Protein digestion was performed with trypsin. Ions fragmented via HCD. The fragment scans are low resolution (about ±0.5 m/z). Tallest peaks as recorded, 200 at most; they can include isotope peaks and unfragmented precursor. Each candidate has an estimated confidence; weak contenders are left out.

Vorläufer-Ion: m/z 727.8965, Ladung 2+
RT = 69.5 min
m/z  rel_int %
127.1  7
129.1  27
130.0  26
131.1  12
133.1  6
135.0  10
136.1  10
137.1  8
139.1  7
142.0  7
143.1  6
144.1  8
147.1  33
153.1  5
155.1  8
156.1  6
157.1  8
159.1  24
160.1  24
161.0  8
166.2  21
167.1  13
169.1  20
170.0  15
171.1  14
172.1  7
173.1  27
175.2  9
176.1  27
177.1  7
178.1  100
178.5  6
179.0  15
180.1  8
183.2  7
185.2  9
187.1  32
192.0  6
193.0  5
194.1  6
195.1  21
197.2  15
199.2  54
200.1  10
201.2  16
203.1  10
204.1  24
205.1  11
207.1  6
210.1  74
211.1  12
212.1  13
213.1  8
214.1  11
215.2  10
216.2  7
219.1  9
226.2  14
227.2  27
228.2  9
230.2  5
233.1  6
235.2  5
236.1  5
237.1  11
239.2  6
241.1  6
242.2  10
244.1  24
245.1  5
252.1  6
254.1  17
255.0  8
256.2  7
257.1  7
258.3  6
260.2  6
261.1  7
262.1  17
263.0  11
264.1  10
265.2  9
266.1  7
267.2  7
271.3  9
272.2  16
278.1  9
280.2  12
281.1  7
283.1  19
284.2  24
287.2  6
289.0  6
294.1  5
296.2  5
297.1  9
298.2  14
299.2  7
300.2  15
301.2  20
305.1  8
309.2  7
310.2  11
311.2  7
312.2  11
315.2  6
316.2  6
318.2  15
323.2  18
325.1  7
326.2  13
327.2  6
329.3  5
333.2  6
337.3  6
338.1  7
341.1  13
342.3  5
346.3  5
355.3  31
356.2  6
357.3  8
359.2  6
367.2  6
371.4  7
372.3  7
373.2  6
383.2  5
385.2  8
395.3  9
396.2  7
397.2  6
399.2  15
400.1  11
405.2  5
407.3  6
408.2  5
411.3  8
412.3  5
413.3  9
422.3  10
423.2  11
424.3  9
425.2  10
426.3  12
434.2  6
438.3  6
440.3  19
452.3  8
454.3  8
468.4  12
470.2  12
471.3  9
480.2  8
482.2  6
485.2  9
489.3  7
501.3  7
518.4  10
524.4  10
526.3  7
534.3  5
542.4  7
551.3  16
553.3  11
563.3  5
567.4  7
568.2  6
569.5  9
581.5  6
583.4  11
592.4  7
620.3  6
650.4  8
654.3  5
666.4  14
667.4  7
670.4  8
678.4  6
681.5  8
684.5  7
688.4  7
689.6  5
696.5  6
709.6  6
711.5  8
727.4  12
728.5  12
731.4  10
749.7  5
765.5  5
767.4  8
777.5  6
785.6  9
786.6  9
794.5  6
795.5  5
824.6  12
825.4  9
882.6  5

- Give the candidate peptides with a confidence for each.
  LIQDPVTGLTVNGQ
Confidence: confident, 99%

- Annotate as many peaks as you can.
  147.1 y1; 187.1 y2-NH3; 199.2 a2; 204.1 y2; 227.2 b2; 300.2 y3-H2O; 318.2 y3; 337.3 b3-H2O; 355.3 b3; 356.2 b3 iso1; 452.3 b4-H2O; 470.2 b4; 518.4 y5; 567.4 b5; 666.4 b6; 667.4 b6 iso1; 688.4 y7; 767.4 b7; 824.6 b8

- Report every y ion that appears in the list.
  y1, y2, y3, y5 and y7.

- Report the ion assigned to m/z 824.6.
  The peak at m/z 824.6 is assigned to b8, which represents the first 8 residues (LIQDPVTG), charge 1+.